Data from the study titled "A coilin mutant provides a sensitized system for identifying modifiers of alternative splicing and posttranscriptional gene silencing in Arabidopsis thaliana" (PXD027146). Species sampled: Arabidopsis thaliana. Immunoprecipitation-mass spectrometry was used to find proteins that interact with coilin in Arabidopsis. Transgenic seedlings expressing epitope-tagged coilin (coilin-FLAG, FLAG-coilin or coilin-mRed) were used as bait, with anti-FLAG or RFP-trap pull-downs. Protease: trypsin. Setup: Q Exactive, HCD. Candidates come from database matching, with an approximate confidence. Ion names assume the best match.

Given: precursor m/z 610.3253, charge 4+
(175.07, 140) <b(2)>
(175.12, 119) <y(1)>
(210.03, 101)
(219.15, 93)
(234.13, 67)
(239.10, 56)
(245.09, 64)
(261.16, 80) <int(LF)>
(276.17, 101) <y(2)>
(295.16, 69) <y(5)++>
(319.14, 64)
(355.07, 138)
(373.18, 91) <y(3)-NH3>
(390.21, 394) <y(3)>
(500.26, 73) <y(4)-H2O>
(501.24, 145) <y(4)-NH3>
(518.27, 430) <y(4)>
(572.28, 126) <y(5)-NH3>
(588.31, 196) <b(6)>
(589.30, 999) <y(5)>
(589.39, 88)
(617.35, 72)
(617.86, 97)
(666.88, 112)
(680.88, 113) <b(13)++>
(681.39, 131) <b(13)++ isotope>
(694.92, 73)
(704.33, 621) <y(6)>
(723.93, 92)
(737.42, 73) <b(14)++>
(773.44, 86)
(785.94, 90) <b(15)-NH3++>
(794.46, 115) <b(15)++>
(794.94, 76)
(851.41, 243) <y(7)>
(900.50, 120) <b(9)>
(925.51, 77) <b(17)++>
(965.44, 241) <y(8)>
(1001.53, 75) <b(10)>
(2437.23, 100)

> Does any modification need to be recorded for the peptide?
No modifications to list.

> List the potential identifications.
SSSGLRPSKTLFVINFDAQNTR [0.99]

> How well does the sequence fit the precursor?
Calc. m/z 610.3251, error +0.3 ppm.

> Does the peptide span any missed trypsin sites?
Uncut after K9; total 1.

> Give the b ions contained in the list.
b2, b6, b9, b10, b13, b14, b15 and b17.